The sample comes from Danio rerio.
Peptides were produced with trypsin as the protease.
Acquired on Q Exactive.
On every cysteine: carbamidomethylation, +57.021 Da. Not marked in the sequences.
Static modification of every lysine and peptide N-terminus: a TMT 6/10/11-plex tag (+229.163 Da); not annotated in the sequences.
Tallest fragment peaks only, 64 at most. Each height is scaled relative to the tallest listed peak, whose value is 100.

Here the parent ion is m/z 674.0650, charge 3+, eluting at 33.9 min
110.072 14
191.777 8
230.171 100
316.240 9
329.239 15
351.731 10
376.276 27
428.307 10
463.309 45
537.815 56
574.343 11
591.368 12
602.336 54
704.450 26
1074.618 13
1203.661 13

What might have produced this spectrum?
KDVSADELLQSK (0.99)

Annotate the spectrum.
230.171 [cleaved tag], 537.815 [b6^2], 602.336 [b7^2], 463.309 [y2], 376.276 [y1], 704.450 [y4], 1203.661 [b7], 1074.618 [b6], 591.368 [y3], 574.343 [y3-NH3], 351.731 [b2^2]

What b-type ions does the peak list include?
b2, b6 and b7.